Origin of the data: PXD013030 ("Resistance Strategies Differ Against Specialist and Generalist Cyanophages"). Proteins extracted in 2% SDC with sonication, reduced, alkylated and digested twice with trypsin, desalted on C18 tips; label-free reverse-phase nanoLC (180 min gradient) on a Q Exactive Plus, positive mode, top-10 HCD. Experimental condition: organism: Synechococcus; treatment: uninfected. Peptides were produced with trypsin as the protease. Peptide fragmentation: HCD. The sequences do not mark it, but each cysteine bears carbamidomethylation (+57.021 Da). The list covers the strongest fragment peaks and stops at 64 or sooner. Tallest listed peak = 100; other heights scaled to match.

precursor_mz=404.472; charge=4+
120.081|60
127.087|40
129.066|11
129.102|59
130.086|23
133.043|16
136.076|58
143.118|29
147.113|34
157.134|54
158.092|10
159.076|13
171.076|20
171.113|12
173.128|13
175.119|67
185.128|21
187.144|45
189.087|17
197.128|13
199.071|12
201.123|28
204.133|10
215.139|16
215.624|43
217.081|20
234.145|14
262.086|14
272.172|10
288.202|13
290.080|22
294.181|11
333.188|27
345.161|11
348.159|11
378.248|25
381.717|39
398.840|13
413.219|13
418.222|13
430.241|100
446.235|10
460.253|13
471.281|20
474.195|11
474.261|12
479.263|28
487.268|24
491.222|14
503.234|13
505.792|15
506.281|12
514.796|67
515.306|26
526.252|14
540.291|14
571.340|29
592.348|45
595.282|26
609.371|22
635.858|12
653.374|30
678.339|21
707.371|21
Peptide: ALCELSADNRKPLK
Probability correct: 0.99
Mods: only the fixed ones | Theoretical neutral mass: 1613.8559 Da | Share of listed intensity explained: 27% | Cleavages seen: 8 of 13 | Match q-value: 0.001 | Residues the ladder does not order: A1-L2, A7-D8, N9-P12
Fragment assignments:
y1	147.113
y6²⁺	378.248
y8²⁺	471.281
y9²⁺	514.796
y10²⁺	571.340
y11²⁺	635.858
b2	185.128
b3	345.161
b4	474.195
b12²⁺	678.339
y1-H2O	129.102
y1-NH3	130.086
y9-H2O²⁺	505.792
y9-NH3²⁺	506.281
a2	157.134
immonium C(cam)	133.043